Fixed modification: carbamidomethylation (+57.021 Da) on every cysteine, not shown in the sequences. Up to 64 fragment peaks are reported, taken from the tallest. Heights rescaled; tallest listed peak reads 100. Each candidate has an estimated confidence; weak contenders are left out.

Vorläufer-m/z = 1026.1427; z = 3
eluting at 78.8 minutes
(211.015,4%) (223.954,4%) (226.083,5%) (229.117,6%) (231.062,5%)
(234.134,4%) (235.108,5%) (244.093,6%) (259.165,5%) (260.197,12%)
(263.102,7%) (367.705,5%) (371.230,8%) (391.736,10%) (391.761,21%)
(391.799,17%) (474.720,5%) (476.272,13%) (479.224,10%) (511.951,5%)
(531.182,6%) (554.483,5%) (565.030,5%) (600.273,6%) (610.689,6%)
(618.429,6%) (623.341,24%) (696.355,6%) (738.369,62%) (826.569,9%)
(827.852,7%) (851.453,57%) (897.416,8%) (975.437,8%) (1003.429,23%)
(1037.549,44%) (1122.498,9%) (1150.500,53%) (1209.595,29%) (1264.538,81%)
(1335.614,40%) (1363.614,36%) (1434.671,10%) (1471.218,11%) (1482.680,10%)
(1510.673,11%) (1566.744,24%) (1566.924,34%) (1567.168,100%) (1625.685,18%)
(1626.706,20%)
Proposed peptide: SSDDELREAFNVFDQNGDSVIDFSEIK (prob. 99%)
Elemental formula: C132H198N34O51
Calculated mass: 3075.3945 Da
Precursor mass error: +3.8 ppm
Bond coverage: 13 of 26
Taxon: Schistosoma mansoni
Order not shown by the fragments: S1-A9, Q15-N16, G17-D18, S19-V20, S24-E25, I26-K27
Fragment annotation: 260.197: y2 | 476.272: y4 | 623.341: y5 | 738.369: y6 | 851.453: y7 | 1037.549: y9 | 1209.595: y11 | 1566.744: y14 | 1003.429: b9 | 1150.500: b10 | 1264.538: b11 | 1363.614: b12 | 1510.673: b13 | 1625.685: b14 | 371.230: y3-H2O | 1434.671: y13-NH3 | 975.437: a9 | 1335.614: a12 | 1482.680: a13 | 229.117: int. ID | 231.062: int. DD | 235.108: int. FS | 244.093: int. DQ | 263.102: int. FD

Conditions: Sample: Schistosoma mansoni. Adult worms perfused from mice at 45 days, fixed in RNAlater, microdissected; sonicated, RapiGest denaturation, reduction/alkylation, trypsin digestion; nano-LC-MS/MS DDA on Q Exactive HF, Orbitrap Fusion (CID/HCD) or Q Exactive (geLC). enzyme=trypsin.